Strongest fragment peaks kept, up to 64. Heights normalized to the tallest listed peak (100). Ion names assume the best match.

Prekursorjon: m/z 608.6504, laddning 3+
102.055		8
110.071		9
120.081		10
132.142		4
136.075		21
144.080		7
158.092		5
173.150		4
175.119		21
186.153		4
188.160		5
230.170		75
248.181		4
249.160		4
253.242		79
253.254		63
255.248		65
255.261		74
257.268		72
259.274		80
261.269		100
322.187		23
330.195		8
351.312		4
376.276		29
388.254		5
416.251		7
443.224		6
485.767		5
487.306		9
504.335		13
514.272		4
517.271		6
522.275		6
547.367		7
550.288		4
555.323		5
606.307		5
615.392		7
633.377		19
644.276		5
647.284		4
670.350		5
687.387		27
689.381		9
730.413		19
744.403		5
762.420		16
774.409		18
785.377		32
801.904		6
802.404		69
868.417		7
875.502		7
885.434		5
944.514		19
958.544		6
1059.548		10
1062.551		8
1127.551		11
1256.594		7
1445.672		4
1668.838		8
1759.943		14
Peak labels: y1+ = 376.276 | y2+ = 504.335 | y3+ = 633.377 | y4+ = 762.420 | y5+ = 875.502 | b1+ = 416.251 | b4+ = 802.404 | y2-NH3+ = 487.306 | y4-H2O+ = 744.403 | y6-CH4SO+ = 958.544 | b2-NH3+ = 555.323 | b3-NH3+ = 670.350 | b4-NH3+ = 785.377 | a1+ = 388.254 | a4+ = 774.409 | Imm-E = 102.055 | whole tag = 230.170
Match: (tmt)-WRDDM(ox)IEEQK(tmt)
Probability: 0.99
Also possible: none in contention
Mass error: +0.2 ppm; Protein: Hypoxia up-regulated protein 1 (MGAL_10B092176B, A0A8B6D5X1); Residues: 245-254; Measured neutral mass: 1822.929 Da; Order not fixed by the main ion series: R2-D4

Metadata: Sample source (organism): Mytilus galloprovincialis. The study tests how two cryoprotectants, dimethyl sulfoxide and ethylene glycol, affect Mediterranean mussel oocytes, either alone with flash freezing or followed by monitored slow freezing, against seawater controls. Oocytes from four females were split into five treatments. The 20 samples were TMT-labelled and pooled, so each run holds a mix of conditions. Conditions of this sample: material: oocytes; multiplexed conditions: seawater control, DMSO 1.5 M, ethylene glycol 1.5 M, each cryoprotectant with flash freezing or monitored slow freezing; fraction: 3. The peptides result from digestion with trypsin. The experiment used LTQ Orbitrap Elite as its mass spectrometer.